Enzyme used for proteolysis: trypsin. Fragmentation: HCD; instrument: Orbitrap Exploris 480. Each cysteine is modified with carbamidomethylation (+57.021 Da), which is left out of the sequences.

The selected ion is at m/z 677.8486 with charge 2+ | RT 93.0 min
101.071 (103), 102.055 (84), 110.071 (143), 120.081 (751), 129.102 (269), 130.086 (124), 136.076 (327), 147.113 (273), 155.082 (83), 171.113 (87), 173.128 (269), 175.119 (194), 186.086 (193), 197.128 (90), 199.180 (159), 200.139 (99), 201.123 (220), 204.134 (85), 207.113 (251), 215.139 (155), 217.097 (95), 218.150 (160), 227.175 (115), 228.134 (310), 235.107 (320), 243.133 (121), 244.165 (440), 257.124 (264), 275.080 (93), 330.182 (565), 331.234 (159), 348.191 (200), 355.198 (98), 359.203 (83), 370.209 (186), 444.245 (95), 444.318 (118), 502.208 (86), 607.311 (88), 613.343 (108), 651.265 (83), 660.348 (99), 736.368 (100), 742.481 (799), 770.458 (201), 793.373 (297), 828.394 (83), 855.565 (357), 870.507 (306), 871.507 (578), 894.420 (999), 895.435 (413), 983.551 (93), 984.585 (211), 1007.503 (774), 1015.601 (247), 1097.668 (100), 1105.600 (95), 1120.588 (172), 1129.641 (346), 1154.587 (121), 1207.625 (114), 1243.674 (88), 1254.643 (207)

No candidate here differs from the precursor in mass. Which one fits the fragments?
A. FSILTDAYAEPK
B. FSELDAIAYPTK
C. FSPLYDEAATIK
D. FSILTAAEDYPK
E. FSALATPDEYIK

It is A, FSILTDAYAEPK.

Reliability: firm
Peak annotations: 147.11 = y(1)+; 244.17 = y(2)+; 444.25 = y(4)+; 607.31 = y(5)+; 793.37 = y(7)+; 894.42 = y(8)+; 1007.50 = y(9)+; 1120.59 = y(10)+; 1207.63 = y(11)+; 235.11 = b(2)+; 348.19 = b(3)+; 129.10 = y(1)-H2O+; 130.09 = y(1)-NH3+; 355.20 = y(3)-H2O+; 217.10 = b(2)-H2O+; 330.18 = b(3)-H2O+; 207.11 = a(2)+; 173.13 = int SI-CO; 197.13 = int LT-H2O; 199.18 = int IL-CO; 201.12 = int SI; 215.14 = int LT; 227.18 = int IL; 102.06 = E immonium; 120.08 = F immonium; 136.08 = Y immonium